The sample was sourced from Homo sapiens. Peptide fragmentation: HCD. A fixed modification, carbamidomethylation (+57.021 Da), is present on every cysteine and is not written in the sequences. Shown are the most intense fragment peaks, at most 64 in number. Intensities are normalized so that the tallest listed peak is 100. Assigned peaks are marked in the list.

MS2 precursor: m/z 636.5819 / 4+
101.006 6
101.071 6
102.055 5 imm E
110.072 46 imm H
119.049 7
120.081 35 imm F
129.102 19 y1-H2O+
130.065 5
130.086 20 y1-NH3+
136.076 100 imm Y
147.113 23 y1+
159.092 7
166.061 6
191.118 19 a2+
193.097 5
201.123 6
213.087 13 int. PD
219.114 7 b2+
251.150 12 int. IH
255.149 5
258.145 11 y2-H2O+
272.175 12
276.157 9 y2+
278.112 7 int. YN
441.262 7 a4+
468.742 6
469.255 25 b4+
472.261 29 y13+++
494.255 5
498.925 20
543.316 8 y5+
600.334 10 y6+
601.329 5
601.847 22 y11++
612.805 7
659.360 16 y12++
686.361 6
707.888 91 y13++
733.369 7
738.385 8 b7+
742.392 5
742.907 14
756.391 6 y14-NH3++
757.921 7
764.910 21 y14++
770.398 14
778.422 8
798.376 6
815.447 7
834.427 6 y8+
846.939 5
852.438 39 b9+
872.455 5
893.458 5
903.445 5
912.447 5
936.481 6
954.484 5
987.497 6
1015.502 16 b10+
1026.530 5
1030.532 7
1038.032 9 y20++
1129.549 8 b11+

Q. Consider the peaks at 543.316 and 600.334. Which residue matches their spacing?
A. Here the gap is 57.018, a match for glycine (G) with its residue mass of 57.021.

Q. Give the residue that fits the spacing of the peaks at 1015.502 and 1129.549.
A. The residue mass of asparagine (N) is 114.043, which matches the gap of 114.047.

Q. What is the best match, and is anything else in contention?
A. AFIHPATGGYNPDLVRAYGPGLEK (firm)

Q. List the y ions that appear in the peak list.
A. y1, y2, y5, y6, y8, y11, y12, y13, y14 and y20.

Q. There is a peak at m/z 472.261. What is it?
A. You are looking at y13+++ at m/z 472.261, which corresponds to the last 13 residues (PDLVRAYGPGLEK), charge 3+.